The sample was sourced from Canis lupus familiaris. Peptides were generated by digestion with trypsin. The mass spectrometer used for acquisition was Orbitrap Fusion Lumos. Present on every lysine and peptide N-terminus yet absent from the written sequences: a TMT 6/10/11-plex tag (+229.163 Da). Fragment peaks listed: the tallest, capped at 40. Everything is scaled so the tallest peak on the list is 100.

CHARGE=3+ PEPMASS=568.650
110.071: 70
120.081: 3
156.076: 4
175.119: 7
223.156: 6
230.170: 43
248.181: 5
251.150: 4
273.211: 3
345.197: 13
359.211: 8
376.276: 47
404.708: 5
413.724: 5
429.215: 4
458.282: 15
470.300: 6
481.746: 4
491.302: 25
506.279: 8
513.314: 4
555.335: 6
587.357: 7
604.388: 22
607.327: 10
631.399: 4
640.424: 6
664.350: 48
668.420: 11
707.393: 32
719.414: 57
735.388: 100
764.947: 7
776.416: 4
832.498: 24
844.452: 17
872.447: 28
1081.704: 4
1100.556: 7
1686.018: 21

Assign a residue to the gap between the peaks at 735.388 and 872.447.
Gap 137.059: histidine (H), residue mass 137.059.

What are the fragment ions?
y1	376.276
y2	491.302
y3	604.388
y4	719.414
y5	832.498
b1	359.211
b2	506.279
b3	607.327
b4	664.350
b5	735.388
b6	872.447
b8	1100.556
y3-17	587.357
a5	707.393
a6	844.452
internal-HI-28	223.156
internal-HI	251.150
imm H	110.071
imm F	120.081
whole tag	230.170

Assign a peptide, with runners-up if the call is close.
EFTGAHIDIDK, 99%

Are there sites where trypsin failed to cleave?
There are none.